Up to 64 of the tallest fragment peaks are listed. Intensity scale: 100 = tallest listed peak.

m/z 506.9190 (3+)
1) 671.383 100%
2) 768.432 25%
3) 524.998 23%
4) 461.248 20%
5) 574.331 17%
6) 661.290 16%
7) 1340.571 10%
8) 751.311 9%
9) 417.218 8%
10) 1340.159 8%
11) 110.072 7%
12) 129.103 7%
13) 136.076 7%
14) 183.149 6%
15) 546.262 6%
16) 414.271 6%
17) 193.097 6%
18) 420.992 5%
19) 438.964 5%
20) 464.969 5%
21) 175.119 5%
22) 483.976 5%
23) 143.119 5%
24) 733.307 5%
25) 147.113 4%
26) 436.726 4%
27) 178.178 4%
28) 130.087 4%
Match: M(ox)KLDC(cam)SPPLTNAR [strong]
Modifications: oxidation on M1 and carbamidomethylation on C5; Elemental formula: C62H107N19O21S2; Calculated monoisotopic mass: 1517.7330 Da; Order taken from the database: M1-S6, T10-A12
Peak assignments:
671.383: y6+
768.432: y7+
461.248: y4+
574.331: y5+
751.311: b6+
175.119: y1+
733.307: b6-H2O+

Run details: The biological material was derived from Verticillium dahliae JR2. Conditions of this sample: strain: JR2; material: mycelium; medium: potato dextrose medium; time: 72 h growth; extract: GFP-Trap affinity pull-down. Peptides were generated by digestion with trypsin. Recorded on Q Exactive HF. Processing: isotope clusters collapsed and converted to charge 1; other peaks left as measured.